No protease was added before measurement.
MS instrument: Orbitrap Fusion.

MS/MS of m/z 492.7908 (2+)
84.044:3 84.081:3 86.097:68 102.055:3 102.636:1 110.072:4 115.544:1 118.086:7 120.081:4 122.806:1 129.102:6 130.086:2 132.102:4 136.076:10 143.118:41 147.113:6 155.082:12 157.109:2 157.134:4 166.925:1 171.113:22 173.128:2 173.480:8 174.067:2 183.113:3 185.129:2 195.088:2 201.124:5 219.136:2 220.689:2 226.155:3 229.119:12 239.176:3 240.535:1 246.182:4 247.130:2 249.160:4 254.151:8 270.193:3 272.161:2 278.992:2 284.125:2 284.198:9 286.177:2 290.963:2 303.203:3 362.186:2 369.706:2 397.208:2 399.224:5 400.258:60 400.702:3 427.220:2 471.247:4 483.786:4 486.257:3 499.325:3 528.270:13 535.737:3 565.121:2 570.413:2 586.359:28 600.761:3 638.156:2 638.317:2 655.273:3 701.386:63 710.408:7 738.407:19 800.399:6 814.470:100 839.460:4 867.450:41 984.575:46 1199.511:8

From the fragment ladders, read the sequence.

From precursor m/z 492.7908 and charge 2+, the neutral mass comes to 983.567 Da.

y-ion ladder, read starting at the C-terminus, from H2O plus a proton (19.018):
y1 147.113: +128.095 = K
y2 246.182: +99.069 = V
y3 303.203: +57.021 = G
y4 400.258: +97.055 = P
y5 499.325: +99.067 = V
y6 586.359: +87.034 = S
y7 701.386: +115.027 = D
y8 814.470: +113.084 = L/I
From: last y ion; to: whole peptide (MH+); difference: 170.10 = a mass that would fit A + V, or G + L/I

From the N-terminus, the b series, with one proton (1.007) as its origin:
b2 171.113: +170.106 = a mass that would fit A + V, or G + L/I
b3 284.198: +113.085 = L/I
b4 399.224: +115.026 = D
b5 486.257: +87.033 = S

Result: <gap 170.106>LDSVPGVK, incomplete where a mass is shown. L is written for L/I.

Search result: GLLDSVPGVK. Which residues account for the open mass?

GL accounts for the 170.106 gap (calc. 170.106).
Calculated mass 983.565 Da; observed 983.567 Da.

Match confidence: 0.99
Fragment ions:
ion	m/z
imm K-17	84.08
imm L/I	86.10
y1-18	129.10
y1-17	130.09
a2	143.12
y1	147.11
int. PG	155.08
b2	171.11
int. LD-28	201.12
int. LD	229.12
y2	246.18
int. VPG	254.15
b3	284.20
y3-17	286.18
y3	303.20
b4	399.22
y4	400.26
precursor-18(2+)	483.79
b5	486.26
y5	499.33
y6	586.36
y7	701.39
y8	814.47
precursor	984.58